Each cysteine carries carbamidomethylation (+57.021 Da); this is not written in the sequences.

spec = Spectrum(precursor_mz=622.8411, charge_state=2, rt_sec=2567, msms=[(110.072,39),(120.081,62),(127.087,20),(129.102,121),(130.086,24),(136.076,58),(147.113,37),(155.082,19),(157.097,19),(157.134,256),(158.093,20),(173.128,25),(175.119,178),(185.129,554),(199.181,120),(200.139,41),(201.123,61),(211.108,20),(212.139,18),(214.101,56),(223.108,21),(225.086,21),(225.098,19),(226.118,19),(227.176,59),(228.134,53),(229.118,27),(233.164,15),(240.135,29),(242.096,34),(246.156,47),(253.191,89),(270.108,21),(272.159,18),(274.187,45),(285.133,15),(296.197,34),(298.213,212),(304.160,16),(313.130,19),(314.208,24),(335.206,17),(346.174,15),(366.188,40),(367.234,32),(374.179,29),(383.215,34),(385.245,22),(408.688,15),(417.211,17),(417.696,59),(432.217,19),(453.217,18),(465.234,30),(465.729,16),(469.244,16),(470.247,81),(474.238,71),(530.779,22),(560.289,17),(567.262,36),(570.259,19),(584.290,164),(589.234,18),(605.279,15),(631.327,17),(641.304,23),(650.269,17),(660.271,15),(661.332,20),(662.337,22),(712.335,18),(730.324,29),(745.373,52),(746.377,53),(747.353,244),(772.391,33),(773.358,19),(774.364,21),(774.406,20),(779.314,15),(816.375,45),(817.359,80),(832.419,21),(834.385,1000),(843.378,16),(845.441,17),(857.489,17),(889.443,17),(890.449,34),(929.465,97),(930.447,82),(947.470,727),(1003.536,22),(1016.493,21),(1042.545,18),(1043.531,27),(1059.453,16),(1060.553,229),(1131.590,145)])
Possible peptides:
1) IAILSYNSHAR	99%
Mods: none
Elemental formula: C55H89N17O16
Calculated monoisotopic mass: 1243.6673 Da
Precursor mass error: +0.3 ppm
Intensity explained: 76%
From protein: Collagen alpha-6(VI) chain (COL6A6, A6NMZ7)
Residues: 1800-1810
Measured neutral mass: 1243.668 Da
Peaks accounted for: y_7 = 834.385, y_8 = 947.470, b_2 = 185.129, a_2 = 157.134, y_6 = 747.353, y_9 = 1060.553, b_3 = 298.213, y_1 = 175.119, y_5 = 584.290, y_10 = 1131.590, int IL-CO = 199.181, y_8-H2O = 929.465, y_8-NH3 = 930.447, y_4 = 470.247, y_7-NH3 = 817.359, y_8++ = 474.238, int LS = 201.123, int IL = 227.176, y_7++ = 417.696, Y immonium = 136.076, y_2 = 246.156, y_7-H2O = 816.375, y_3-NH3 = 366.188, H immonium = 110.072, y_5-NH3 = 567.262, y_3 = 383.215, int ILS-H2O = 296.197, y_8-H2O++ = 465.234, y_6-NH3 = 730.324, y_6++ = 374.179, y_9-NH3 = 1043.531, int LS-CO = 173.128, int ILS = 314.208, y_9++ = 530.779, int AILS = 385.245, y_1-NH3 = 158.093, int SH = 225.098, y_4-NH3 = 453.217, y_9-H2O = 1042.545, b_8-NH3 = 845.441, y_8-NH3++ = 465.729, y_7-H2O++ = 408.688

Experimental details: Sample: Homo sapiens. The sample: clinical group: histologically normal; time: adult; material: lung; extract: SDS-PAGE gel protein fractionation; method: gel fractionation, LTQ Orbitrap Elite; fraction: 04. Fragmentation technique: HCD.